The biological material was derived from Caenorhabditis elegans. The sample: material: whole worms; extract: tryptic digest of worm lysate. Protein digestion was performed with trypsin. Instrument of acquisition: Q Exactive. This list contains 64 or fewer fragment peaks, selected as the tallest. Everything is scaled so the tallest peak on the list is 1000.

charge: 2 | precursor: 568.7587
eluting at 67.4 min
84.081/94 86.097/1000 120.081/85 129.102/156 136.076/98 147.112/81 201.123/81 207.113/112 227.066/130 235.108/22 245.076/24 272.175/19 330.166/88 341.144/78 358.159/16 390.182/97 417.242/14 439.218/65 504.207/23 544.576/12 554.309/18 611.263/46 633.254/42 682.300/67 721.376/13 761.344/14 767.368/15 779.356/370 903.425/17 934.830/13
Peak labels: y1 +K = 147.112; y3 +YE = 439.218; y5 +GD = 611.263; y6 +A = 682.300; y7 +P = 779.356; y7²⁺ = 390.182; b2 +(ac)-SD = 245.076; b3 +I = 358.159; y1-H2O = 129.102; y7-H2O = 761.344; b2-H2O = 227.066; a3 = 330.166; int. PAGD = 341.144; int. PAGDY = 504.207; int. PAGDYE = 633.254; immonium K-NH3 = 84.081; immonium L/I = 86.097; immonium Y = 136.076
What it could be:
1. (ac)-SDIPAGDYEK, high
Theoretical neutral mass: 1135.5033 Da; Error: -0.4 ppm; Intensity explained: 86%; Bonds covered: 6 of 9; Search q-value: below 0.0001; Residues the ladder does not order: S1-D2, G6-D7, Y8-E9